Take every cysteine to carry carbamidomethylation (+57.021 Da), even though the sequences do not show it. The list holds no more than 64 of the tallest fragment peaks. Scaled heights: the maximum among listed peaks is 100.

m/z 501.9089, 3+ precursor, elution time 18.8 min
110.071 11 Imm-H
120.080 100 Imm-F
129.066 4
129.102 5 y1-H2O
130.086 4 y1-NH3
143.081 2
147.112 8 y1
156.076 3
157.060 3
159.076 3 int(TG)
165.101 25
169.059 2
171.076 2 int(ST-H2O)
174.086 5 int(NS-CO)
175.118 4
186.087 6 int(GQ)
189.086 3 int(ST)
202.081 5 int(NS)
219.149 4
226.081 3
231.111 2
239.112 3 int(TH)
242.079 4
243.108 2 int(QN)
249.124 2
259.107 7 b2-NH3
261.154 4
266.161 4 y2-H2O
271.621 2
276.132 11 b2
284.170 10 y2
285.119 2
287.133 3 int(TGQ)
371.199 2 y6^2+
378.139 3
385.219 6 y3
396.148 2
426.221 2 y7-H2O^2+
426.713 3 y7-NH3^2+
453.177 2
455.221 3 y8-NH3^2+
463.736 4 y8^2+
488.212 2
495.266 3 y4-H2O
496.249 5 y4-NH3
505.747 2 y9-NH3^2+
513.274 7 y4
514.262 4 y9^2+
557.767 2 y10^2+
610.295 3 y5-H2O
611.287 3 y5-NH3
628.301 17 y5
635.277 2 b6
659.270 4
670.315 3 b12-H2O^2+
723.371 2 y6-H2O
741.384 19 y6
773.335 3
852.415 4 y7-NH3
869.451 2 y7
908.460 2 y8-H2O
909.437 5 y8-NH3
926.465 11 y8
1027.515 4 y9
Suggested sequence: FQNSTGQLDQTHK
Confidence in the match: near certain
Modifications: none
Elemental formula: C63H98N20O23
Precursor mass error: -4.3 ppm
Intensity explained: 79%
Bonds covered: 11 of 12
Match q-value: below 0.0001
Precursor neutral mass: 1502.705 Da

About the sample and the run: Enzyme: trypsin. Tandem mass spectra were obtained on Orbitrap Exploris 480 by means of HCD fragmentation.